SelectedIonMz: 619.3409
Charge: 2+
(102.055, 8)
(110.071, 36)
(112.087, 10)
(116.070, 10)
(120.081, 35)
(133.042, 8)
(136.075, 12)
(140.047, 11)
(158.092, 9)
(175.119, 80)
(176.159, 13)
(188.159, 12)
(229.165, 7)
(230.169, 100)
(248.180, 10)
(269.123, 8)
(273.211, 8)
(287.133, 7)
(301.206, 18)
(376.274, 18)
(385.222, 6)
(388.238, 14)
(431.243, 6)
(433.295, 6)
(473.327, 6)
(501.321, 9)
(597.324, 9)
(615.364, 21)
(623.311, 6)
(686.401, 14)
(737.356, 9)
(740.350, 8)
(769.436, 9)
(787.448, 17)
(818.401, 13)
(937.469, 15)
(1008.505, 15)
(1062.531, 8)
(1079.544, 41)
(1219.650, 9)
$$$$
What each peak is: y1 = 175.119; y5 = 623.311; y6 = 737.356; y8 = 937.469; b1 = 301.206; b2 = 388.238; b3 = 501.321; b4 = 615.364; b5 = 686.401; b6 = 787.448; y1-NH3 = 158.092; y2-NH3 = 287.133; b6-H2O = 769.436; a1 = 273.211; a3 = 473.327; E immonium = 102.055; R-NH3 immonium = 112.087; F immonium = 120.081; cleaved tag = 230.169
Top hit: [TMT6plex]-ASINATFER, 99%
PTMs: a TMT 6/10/11-plex tag on the N-terminus | Molecular formula: C51[13C]4H89N14[15N]O17 | Calculated monoisotopic mass: 1236.6665 Da | Cleavages seen: 7 of 8 | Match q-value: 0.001 | Source protein: Dynein intermediate chain 3, ciliary (NEMVEDRAFT_v1g186877, A7S8B8) | Residues: 490-498

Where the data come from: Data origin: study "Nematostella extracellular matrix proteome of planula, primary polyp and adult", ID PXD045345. Sample source (organism): Nematostella vectensis. Sample details: material: decellularized mesoglea (extracellular matrix). Cleaved with trypsin. Acquired on Q Exactive.